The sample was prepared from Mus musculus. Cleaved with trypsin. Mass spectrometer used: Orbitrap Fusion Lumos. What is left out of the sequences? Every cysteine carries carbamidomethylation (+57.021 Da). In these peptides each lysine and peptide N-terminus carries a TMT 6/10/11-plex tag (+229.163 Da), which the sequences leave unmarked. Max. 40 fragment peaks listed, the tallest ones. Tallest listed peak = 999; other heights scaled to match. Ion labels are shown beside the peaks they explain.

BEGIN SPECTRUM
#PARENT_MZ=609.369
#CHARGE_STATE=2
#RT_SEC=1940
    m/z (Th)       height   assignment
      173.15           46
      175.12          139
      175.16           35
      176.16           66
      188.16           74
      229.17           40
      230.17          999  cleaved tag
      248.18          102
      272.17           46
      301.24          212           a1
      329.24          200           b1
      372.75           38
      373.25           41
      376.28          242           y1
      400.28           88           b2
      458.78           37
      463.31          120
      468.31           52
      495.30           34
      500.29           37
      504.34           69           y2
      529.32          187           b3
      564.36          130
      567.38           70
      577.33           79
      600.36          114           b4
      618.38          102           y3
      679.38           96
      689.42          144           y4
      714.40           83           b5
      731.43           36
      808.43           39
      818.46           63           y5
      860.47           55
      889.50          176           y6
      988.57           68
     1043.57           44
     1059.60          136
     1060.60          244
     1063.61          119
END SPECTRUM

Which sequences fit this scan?
#1 VAEANQK (99%)

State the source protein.
U4/U6 small nuclear ribonucleoprotein Prp31 (Prpf31, Q8CCF0), residues 472 to 478.

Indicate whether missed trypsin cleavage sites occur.
None present.

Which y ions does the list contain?
y1, y2, y3, y4, y5 and y6.

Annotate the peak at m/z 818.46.
m/z 818.46 corresponds to y5, i.e. the last 5 residues (EANQK), charge 1+.